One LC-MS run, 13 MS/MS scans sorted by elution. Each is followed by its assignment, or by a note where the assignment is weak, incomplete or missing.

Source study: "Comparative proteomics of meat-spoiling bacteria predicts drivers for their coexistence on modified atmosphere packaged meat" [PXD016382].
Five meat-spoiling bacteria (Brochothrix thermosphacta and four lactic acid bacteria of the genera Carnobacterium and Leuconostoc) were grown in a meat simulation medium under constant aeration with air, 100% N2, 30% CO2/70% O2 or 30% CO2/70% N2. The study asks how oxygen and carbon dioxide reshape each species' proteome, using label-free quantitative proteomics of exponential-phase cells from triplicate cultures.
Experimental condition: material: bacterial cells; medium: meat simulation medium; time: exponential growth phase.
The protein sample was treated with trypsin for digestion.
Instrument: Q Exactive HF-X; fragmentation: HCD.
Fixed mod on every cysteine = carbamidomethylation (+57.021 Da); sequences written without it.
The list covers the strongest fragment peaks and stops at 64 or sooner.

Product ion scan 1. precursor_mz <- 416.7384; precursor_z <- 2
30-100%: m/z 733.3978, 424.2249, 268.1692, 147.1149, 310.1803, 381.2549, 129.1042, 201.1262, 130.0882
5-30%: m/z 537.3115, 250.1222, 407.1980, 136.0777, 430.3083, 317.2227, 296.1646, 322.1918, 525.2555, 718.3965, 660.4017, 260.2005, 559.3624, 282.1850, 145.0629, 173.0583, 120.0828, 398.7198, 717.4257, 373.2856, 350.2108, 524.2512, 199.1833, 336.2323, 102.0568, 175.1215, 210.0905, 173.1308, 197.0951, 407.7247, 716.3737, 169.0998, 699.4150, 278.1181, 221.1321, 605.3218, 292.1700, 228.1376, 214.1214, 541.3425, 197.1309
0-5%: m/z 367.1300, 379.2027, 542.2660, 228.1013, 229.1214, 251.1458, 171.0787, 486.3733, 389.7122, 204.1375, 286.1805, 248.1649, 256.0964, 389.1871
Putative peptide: VN(-nh3)VLNYK [60%]
Ion assignments:
mz,ion
129.10,y1-H2O
130.09,y1-NH3
136.08,imm. Y
147.11,y1
169.10,a2
197.10,b2
228.14,int LN
250.12,int NY-CO
268.17,a3
278.12,int NY
292.17,y2-H2O
296.16,b3
310.18,y2
407.20,y3-NH3
424.22,y3
537.31,y4
716.37,y6-NH3
733.40,y6

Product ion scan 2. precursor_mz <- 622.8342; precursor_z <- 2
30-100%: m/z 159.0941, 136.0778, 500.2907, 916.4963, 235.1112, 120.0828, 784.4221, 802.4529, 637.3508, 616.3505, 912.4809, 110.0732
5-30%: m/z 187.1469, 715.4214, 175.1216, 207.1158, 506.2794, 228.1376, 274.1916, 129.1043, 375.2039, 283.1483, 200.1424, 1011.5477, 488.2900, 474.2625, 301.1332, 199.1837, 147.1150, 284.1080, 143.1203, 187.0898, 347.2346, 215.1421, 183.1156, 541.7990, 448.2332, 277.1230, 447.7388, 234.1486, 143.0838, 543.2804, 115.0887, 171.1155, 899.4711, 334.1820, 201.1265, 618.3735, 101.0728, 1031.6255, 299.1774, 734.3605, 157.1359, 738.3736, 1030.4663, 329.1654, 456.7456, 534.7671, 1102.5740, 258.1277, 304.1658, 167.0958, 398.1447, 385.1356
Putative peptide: AAWNSVQIAER [99%]
Calculated monoisotopic mass: 1243.6309 Da | Cleavages seen: 9 of 10 | Protein match: Aspartate-semialdehyde dehydrogenase (asd, A0A1D2LWF2)
Ion assignments:
mz,ion
101.07,imm. Q
115.09,a2
143.08,b2
159.09,imm. W
175.12,y1
304.17,y2
329.17,b3
375.20,y3
488.29,y4
543.28,y9-NH3^2
616.35,y5
715.42,y6
802.45,y7
899.47,y8-NH3
916.50,y8
1102.57,y9

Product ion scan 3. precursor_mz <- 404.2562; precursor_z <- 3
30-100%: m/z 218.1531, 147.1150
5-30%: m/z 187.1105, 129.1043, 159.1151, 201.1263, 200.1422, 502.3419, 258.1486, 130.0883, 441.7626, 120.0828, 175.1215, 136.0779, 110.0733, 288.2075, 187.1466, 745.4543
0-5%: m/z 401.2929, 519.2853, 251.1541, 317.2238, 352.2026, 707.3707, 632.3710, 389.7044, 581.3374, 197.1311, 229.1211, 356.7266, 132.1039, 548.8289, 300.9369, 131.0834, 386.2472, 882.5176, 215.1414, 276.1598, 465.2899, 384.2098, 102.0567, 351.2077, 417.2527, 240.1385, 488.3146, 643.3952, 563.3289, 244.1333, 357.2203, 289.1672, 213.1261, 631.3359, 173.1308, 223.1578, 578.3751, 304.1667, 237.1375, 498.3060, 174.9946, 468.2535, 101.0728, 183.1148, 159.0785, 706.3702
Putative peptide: ITLHLISGVEK as its M+1 isotope [90%]
Calculated monoisotopic mass: 1208.7129 Da | Cleavages seen: 8 of 10
Ion assignments:
mz,ion
102.06,imm. E
110.07,imm. H
129.10,y1-H2O
130.09,y1-NH3
147.12,y1
187.15,a2
197.13,b2-H2O
215.14,b2
244.13,int SGV
258.15,y2-H2O
276.16,y2
352.20,int TLH
357.22,y3-H2O
441.76,y8^2
465.29,b4
498.31,y9^2
519.29,y5
548.83,y10^2
578.38,b5
632.37,y6
745.45,y7
882.52,y8

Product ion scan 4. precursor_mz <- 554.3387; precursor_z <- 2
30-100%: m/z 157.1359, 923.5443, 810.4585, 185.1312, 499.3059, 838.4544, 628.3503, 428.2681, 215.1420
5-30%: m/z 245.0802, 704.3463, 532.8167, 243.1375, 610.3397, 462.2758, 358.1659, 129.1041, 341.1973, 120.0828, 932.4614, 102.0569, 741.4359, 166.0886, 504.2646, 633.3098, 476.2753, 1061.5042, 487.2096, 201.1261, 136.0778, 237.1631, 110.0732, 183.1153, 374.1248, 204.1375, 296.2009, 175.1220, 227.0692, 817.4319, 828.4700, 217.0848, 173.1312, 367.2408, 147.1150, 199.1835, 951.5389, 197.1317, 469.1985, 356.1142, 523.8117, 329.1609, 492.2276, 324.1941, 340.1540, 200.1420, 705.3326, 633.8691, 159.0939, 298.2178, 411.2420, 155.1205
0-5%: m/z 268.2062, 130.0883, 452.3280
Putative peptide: AILS(-h2o)LEAPVGR [90%]
Calculated monoisotopic mass: 1106.6448 Da | Cleavages seen: 7 of 10 | Protein match: Alpha-ketoacid dehydrogenase subunit beta (pdhB, A0A1D2LSI4)
Ion assignments:
mz,ion
102.06,imm. E
155.12,int LS(-h2o)-CO
157.14,a2
175.12,y1
183.12,int LS(-h2o)
185.13,b2
197.13,int PV
215.14,int LE-CO
243.14,int LE
296.20,int ILS(-h2o)
298.22,b3
367.24,b4
411.24,y4-NH3
428.27,y4
462.28,y9^2
499.31,y5
610.34,y6-H2O
628.35,y6
741.44,y7
810.46,y8
923.54,y9

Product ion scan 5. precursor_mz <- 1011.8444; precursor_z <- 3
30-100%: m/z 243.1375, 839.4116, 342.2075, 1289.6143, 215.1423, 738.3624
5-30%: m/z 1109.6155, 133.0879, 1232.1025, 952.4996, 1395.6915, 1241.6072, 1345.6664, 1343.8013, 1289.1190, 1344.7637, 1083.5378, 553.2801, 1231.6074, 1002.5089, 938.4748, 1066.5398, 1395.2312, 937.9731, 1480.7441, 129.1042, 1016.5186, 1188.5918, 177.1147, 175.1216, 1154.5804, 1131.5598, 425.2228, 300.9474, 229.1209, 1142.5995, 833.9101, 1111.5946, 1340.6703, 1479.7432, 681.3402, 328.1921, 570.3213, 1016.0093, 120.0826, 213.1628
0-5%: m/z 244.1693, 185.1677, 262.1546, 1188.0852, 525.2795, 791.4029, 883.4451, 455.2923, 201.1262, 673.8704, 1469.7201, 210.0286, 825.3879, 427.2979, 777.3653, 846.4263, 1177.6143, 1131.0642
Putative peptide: IEVLDSNETGVGGYKEVSAMITGQGAYSR as its M+2 isotope [99%]
Calculated monoisotopic mass: 3030.4604 Da | Cleavages seen: 22 of 28 | Protein match: Peptide chain release factor 1 (prfA, A0A1D2KDG6)
Ion assignments:
mz,ion
175.12,y1
185.17,int VL-CO
201.13,int EV-CO
213.16,int VL
215.14,a2
229.12,int EV
243.14,b2
262.15,y2
328.19,int VLD
342.21,b3
425.22,y3
427.30,a4
455.29,b4
553.28,y5
570.32,b5
681.34,y6
738.36,y7
839.41,y8
846.43,b16^2
937.97,y18^2
938.47,y18^2 iso1
952.50,y9
1016.01,y20^2
1016.52,y20^2 iso1
1066.54,y21^2
1083.54,y10
1131.06,y22^2
1131.56,y22^2 iso1
1154.58,y11
1188.09,y23^2
1188.59,y23^2 iso1
1231.61,y24^2
1232.10,y24^2 iso1
1241.61,y12
1289.12,y25^2
1289.61,y25^2 iso1
1340.67,y13
1345.67,y26^2
1469.72,y14

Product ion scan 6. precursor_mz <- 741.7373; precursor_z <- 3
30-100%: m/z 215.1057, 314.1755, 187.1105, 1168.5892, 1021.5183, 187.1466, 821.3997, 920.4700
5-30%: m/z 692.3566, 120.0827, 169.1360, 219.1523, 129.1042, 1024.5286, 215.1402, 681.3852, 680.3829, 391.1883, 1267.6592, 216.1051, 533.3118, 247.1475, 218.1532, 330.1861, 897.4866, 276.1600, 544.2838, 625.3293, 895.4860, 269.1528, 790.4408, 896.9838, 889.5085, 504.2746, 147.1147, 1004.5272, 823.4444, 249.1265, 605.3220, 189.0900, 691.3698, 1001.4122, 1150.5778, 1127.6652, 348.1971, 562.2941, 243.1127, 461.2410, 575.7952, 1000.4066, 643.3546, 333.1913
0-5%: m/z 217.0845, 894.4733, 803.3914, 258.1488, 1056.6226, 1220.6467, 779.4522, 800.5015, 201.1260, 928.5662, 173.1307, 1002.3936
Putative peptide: TLSQFGTELDQIVVTEKDAK as its M+1 isotope [90%]
Calculated monoisotopic mass: 2221.1478 Da | Cleavages seen: 8 of 19 | Protein match: DUF262 domain-containing protein (CNY62_09885, A0A291KHV5)
Ion assignments:
mz,ion
120.08,imm. F
129.10,y1-H2O
147.11,y1
187.15,a2
201.13,y2-NH3
215.14,b2
218.15,y2
691.37,y6
790.44,y7
823.44,y15^2
889.51,y8
896.98,y16^2
897.49,y16^2 iso1
1004.53,y18^2

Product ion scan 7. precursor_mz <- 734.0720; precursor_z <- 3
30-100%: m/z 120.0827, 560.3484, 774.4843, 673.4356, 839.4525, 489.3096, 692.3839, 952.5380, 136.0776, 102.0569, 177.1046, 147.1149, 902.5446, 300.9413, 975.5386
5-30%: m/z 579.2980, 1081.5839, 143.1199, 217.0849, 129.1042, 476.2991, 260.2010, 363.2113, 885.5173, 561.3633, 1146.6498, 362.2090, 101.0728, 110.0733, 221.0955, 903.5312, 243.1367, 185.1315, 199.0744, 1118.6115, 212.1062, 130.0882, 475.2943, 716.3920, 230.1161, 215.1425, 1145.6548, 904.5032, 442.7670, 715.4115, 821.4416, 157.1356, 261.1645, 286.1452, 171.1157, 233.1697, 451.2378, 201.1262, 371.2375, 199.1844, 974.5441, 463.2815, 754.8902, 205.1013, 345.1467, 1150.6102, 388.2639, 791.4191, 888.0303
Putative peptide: EALHQIFLESEQTIATQIK as its M+1 isotope [99%]
Calculated monoisotopic mass: 2198.1583 Da | Cleavages seen: 14 of 18
Ion assignments:
mz,ion
101.07,imm. Q
102.06,a1
110.07,imm. H
120.08,imm. F
129.10,y1-H2O
130.09,y1-NH3
147.11,y1
157.14,int AL-CO
185.13,int AL
199.07,int ES-H2O
212.11,int QT-H2O
215.14,int TI
217.08,int ES
230.12,int QT
233.17,int IF-CO
243.14,int LE
260.20,y2
261.16,int IF
345.15,int SEQ
371.24,y3-NH3
388.26,y3
442.77,y8-H2O^2
451.24,b4
489.31,y4
560.35,y5
579.30,b5
673.44,y6
692.38,b6
754.89,b13-H2O^2
774.48,y7
821.44,b7-H2O
839.45,b7
885.52,y8-NH3
902.54,y8
952.54,b8
1081.58,b9
1150.61,b10-H2O

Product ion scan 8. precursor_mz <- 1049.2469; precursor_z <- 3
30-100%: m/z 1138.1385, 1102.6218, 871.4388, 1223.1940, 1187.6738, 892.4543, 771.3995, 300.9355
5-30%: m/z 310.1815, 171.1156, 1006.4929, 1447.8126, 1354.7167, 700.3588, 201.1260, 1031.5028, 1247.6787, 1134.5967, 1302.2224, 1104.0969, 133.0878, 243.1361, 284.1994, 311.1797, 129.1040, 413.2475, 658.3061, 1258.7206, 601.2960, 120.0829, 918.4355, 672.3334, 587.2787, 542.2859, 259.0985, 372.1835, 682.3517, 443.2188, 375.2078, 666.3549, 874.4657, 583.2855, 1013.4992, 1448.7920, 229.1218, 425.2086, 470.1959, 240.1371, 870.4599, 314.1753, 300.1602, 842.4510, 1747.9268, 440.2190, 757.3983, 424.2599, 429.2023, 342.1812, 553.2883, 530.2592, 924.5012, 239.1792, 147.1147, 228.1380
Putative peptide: VAIEESAAVAPLFVNSVTVLKNPELQDYK as its M+1 isotope [99%]
Calculated monoisotopic mass: 3143.6754 Da | Cleavages seen: 19 of 28
Ion assignments:
mz,ion
120.08,imm. F
129.10,y1-H2O
147.11,y1
171.12,b2
201.13,int VT
243.14,int IE
284.20,b3
310.18,y2
314.18,int AIE
372.18,int IEE
413.25,b4
425.21,y3
443.22,int AIEE
542.29,b5
666.35,y5
682.35,b7-H2O
700.36,b7
771.40,b8
870.46,b9
874.47,y15^2
892.45,y7
1006.49,y8
1102.62,y19^2
1134.60,y9
1138.14,y20^2
1187.67,y21^2
1223.19,y22^2
1247.68,y10
1258.72,y23^2
1302.22,y24^2
1447.81,y12
1747.93,y15

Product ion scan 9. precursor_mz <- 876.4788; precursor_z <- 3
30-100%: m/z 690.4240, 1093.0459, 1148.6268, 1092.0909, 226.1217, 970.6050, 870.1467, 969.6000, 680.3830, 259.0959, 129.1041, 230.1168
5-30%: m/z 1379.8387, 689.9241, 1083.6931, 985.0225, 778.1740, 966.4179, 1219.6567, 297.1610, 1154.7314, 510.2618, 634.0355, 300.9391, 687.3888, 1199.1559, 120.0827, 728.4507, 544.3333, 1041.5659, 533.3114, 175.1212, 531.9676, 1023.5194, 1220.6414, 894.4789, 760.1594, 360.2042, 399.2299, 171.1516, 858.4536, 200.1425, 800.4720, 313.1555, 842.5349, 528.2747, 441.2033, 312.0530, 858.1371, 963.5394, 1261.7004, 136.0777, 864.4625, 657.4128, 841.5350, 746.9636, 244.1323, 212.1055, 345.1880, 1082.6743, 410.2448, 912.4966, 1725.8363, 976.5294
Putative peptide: QTTITLEQELAHINAYLALEQAR as its M+1 isotope [90%]
Calculated monoisotopic mass: 2625.3762 Da | Cleavages seen: 10 of 22 | Protein match: Sensor histidine kinase (lytS, A0A1D2L0S9)
Ion assignments:
mz,ion
136.08,imm. Y
175.12,y1
212.11,b2-H2O
230.12,b2
313.16,b3-H2O
528.27,b5-NH3
687.39,y6
800.47,y7
870.15,precursor-H2O^3
963.54,y8
985.02,y17^2
1041.57,y18^2
1092.09,y19^2
1148.63,y10
1199.16,y21^2
1261.70,y11

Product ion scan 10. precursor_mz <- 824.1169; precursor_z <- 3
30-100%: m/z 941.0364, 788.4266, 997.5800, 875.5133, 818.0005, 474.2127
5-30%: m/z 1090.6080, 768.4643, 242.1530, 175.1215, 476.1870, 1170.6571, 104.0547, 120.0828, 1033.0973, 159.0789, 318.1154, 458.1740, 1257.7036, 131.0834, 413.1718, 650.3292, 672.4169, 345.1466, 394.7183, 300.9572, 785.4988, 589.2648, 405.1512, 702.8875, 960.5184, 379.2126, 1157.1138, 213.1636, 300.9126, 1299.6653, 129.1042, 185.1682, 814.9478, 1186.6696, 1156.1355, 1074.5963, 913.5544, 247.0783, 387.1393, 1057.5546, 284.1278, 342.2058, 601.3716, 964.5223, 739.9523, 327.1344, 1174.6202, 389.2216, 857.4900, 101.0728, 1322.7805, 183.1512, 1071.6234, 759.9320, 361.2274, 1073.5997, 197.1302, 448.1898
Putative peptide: SAMDAIMDVGRPAQIQLAVLVDR as its M+1 isotope [99%]
Calculated monoisotopic mass: 2468.2879 Da | Cleavages seen: 16 of 22 | Protein match: Bifunctional protein PyrR (pyrR, A0A1D2KVV7)
Ion assignments:
mz,ion
101.07,imm. Q
104.05,imm. M
131.08,a2
159.08,b2
175.12,y1
185.17,int VL-CO
213.16,int VL
242.15,int QI
247.08,int MD
318.12,int AMD
387.14,b4-H2O
389.22,y3
405.15,b4
448.19,a5
458.17,b5-H2O
476.19,b5
589.26,b6
601.37,y5
672.42,y6
739.95,y13^2
768.46,y14^2
785.50,y7
818.00,y15^2
875.51,y16^2
913.55,y8
941.04,y17^2
997.58,y18^2
1033.10,y19^2
1090.61,y20^2
1156.14,y21^2
1322.78,y12

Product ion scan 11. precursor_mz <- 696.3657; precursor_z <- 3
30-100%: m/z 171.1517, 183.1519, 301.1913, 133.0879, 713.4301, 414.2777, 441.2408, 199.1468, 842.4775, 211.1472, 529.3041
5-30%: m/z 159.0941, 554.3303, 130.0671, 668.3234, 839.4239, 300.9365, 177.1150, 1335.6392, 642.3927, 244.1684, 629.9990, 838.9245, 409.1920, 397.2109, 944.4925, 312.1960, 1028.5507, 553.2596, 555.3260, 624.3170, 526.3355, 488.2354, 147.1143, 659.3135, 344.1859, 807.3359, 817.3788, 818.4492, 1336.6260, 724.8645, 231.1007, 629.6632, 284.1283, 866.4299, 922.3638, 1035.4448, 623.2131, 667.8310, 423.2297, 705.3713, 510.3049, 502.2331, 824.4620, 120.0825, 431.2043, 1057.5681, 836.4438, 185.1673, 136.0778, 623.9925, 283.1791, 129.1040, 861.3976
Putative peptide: VVPITEIPADWEALDIGPK with an aluminium ion in place of three protons (+23.958 Da); the site is not settled [90%]
Protein match: Phosphoglycerate kinase (pgk, A0A1D2KJJ8)
Ion assignments:
mz,ion
129.10,y1-H2O
147.11,y1
159.09,imm. W
171.15,a2
183.15,int PI-CO
199.15,b2
211.15,int PI
231.10,int TE
244.17,y2
283.18,y3-H2O
301.19,y3
312.20,int PIT
344.19,int ITE
414.28,y4
441.24,int PITE
529.30,y5
554.33,int PITEI
623.21,int PAD(al)WE
642.39,y6
659.31,y12-H2O^2
668.32,y12^2
713.43,y7
724.86,y13^2
824.46,y8-H2O
842.48,y8
1028.55,y9
1335.64,y12

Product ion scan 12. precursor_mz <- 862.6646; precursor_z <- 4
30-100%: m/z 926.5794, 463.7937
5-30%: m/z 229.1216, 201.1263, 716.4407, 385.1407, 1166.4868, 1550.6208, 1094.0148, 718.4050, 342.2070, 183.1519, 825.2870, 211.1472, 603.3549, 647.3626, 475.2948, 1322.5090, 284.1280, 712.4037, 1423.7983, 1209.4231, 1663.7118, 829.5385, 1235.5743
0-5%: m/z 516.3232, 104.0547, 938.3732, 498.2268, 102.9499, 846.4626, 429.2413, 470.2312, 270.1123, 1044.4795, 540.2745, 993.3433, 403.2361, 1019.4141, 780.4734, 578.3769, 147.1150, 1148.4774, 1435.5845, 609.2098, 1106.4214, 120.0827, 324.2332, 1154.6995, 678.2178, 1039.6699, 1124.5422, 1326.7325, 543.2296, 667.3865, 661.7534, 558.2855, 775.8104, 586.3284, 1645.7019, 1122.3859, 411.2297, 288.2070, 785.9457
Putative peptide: LTLIHPFTDEEMSFHCEVPADMQAMLDRL as its M+1 isotope [90%]
Calculated monoisotopic mass: 3445.5815 Da | Cleavages seen: 10 of 28
Ion assignments:
mz,ion
104.05,imm. M
120.08,imm. F
288.21,y2
403.24,y3
516.32,y4
578.38,b5
647.36,y5
718.41,y6
846.46,y7
1044.48,b17^2
1094.01,b18^2
1235.57,b21^2

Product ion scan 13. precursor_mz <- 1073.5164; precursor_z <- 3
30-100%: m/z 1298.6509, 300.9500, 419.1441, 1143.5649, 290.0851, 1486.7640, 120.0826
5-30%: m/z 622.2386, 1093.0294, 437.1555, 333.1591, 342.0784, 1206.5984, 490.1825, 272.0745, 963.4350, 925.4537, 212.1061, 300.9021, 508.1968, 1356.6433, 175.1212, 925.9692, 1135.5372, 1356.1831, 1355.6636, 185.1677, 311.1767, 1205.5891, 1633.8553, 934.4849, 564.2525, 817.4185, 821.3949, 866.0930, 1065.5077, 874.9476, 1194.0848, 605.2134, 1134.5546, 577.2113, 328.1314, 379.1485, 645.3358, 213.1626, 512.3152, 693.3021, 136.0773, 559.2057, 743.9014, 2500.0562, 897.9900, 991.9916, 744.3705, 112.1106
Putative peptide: ECFANPNVTGFMTDFPALAAEIKEEMER as its M+1 isotope [99%]
Calculated monoisotopic mass: 3216.4566 Da | Cleavages seen: 17 of 27
Ion assignments:
mz,ion
120.08,imm. F
175.12,y1
212.11,int NP
272.07,b2-H2O
290.09,b2
311.18,int PNV
333.16,int FAN
379.15,int CFA
419.14,b3-H2O
437.16,b3
490.18,b4-H2O
508.20,b4
564.25,y4
605.21,b5-NH3
622.24,b5
693.30,y5
743.90,y13^2
817.42,y14^2
821.39,y6
874.95,y15^2
925.45,y16^2
934.48,y7
1093.03,y19^2
1134.55,y9
1143.56,y20^2
1205.59,y10
1206.60,y10 iso1
1298.65,y23^2
1355.66,y24^2
1486.76,y13
1633.86,y14